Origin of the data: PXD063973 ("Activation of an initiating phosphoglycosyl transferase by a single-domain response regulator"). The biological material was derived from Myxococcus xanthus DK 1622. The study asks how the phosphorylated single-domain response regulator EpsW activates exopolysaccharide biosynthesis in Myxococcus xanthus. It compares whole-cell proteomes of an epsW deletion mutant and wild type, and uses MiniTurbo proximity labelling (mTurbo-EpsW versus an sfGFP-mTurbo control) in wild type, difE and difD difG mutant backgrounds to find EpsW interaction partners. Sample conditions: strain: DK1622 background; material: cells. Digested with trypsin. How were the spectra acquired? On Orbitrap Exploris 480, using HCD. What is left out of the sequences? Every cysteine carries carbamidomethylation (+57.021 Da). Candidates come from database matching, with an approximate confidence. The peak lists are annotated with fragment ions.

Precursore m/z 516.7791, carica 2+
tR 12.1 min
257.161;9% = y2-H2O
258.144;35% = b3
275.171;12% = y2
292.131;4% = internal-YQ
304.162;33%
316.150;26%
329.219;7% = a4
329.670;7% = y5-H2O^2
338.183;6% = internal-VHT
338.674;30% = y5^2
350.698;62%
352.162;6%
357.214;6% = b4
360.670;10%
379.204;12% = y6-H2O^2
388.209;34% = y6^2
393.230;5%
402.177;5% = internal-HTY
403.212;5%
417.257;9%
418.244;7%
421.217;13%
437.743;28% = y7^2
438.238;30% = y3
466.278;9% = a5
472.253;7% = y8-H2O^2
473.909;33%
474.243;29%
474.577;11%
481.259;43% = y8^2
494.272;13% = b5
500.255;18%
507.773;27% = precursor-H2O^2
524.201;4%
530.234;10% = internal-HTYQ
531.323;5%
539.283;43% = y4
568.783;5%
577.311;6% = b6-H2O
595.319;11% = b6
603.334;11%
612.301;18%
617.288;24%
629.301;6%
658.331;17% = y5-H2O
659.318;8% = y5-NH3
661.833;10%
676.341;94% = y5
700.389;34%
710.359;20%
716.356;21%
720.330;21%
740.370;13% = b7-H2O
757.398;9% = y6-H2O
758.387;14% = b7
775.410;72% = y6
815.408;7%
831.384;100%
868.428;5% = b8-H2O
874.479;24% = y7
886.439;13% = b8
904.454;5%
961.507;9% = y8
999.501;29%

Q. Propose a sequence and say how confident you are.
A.
1) ASVVHTYQK | confident, 99%